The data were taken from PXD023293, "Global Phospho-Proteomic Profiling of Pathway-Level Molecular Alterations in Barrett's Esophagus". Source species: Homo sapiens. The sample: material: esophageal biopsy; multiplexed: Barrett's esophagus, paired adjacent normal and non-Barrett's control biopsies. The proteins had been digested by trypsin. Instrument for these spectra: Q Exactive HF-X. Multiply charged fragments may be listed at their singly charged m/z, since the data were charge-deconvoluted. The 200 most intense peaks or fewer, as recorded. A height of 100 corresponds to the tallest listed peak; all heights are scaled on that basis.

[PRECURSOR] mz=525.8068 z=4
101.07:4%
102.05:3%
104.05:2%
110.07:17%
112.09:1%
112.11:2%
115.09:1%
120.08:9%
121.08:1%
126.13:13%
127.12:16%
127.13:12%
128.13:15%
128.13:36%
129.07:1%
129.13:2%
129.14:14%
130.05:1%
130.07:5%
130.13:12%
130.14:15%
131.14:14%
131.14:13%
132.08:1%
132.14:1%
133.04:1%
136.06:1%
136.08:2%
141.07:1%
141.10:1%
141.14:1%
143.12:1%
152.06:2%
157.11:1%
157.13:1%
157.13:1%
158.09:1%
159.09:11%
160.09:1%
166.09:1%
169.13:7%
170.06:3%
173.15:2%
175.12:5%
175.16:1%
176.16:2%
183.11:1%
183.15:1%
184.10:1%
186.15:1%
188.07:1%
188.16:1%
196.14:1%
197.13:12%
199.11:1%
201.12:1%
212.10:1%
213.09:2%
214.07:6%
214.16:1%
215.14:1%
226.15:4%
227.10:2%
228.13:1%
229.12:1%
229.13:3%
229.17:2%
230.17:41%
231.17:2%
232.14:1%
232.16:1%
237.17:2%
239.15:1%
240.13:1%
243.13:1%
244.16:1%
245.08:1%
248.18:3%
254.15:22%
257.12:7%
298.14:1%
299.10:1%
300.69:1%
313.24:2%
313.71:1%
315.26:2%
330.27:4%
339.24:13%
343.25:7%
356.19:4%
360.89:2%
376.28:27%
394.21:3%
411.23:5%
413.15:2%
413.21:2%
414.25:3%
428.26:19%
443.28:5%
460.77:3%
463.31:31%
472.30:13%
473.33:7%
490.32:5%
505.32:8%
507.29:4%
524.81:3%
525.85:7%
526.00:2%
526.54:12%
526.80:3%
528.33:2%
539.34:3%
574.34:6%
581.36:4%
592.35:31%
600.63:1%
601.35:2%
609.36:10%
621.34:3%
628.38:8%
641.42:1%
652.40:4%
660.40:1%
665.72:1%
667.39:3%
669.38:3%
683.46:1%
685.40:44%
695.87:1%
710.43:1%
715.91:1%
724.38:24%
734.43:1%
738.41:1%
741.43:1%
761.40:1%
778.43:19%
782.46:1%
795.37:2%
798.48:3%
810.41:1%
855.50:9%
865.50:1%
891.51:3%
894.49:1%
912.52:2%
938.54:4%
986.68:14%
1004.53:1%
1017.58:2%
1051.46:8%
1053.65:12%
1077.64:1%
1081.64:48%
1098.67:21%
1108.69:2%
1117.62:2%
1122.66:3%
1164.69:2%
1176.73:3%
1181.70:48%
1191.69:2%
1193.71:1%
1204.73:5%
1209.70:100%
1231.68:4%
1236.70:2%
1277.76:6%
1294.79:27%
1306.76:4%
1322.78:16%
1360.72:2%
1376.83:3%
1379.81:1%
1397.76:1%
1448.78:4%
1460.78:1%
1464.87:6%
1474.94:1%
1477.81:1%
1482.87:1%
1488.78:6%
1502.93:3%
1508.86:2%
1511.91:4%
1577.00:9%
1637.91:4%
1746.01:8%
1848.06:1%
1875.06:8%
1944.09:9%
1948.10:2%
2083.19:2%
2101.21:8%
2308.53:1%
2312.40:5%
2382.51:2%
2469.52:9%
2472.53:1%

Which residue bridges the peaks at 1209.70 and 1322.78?
Spacing 113.08 -> leucine or isoleucine (L/I), residue mass 113.08.

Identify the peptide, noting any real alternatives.
(tmt)-LEHDK(tmt)QIWESK(tmt)
Assignment confidence: 99%

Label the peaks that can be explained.
1209.70	b6
1181.70	a6
1081.64	b5
230.17	intact tag
128.13	reporter
592.35	y3
463.31	y2
376.28	y1
1294.79	a7
724.38	b4
778.43	y4
110.07	H immonium
1322.78	b7
127.12	reporter
130.14	reporter
128.13	reporter
129.14	reporter
131.14	reporter
472.30	b2
126.13	reporter
131.14	reporter
1053.65	a5
127.13	reporter
130.13	reporter
159.09	W immonium
609.36	b3
343.25	b1
574.34	y3-H2O
101.07	Q immonium
581.36	a3
1637.91	b9
1376.83	y7
102.05	E immonium
891.51	y5
601.35	int DK(tmt)Q
231.17	intact tag 13C
315.26	a1
1191.69	b6-H2O
1508.86	b8
129.13	reporter
738.41	int HDK(tmt)Q
761.40	y4-NH3
160.09	W immonium 13C
132.14	reporter 13C
232.16	y2++

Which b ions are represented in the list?
b1, b2, b3, b4, b5, b6, b7, b8 and b9.

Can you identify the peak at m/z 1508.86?
The ion b8 accounts for m/z 1508.86: the first 8 residues (LEHDKQIW), charge 1+.

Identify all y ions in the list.
y1, y2, y3, y4, y5 and y7.

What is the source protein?
Golgin subfamily B member 1 (GOLGB1, Q14789), residues 2257 to 2267.